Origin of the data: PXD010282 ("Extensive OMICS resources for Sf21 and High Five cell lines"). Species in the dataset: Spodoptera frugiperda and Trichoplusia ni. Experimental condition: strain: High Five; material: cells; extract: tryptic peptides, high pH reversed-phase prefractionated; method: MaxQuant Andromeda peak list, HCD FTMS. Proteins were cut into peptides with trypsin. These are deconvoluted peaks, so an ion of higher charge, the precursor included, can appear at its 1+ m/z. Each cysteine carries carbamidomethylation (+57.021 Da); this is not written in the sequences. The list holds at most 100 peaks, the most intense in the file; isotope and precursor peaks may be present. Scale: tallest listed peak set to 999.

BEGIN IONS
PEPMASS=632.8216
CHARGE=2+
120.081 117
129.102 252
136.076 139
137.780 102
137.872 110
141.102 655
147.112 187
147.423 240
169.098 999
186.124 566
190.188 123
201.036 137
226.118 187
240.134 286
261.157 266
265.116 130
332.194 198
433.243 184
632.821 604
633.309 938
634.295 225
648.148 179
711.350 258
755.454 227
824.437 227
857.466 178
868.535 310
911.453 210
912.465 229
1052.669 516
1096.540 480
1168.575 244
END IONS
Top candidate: PAANSLMFTANK
Chance of being right: 99%
Theoretical neutral mass: 1263.6282 Da
Mass error: +0.4 ppm
Share of listed intensity explained: 49%
Measured neutral mass: 1263.629 Da
Interpreted peaks:
m/z 147.112: y1+
m/z 261.157: y2+
m/z 332.194: y3+
m/z 433.243: y4+
m/z 711.350: y6+
m/z 824.437: y7+
m/z 1096.540: y10+
m/z 169.098: b2+
m/z 240.134: b3+
m/z 129.102: y1-H2O+
m/z 141.102: a2+
m/z 632.821: precursor++
m/z 120.081: immonium F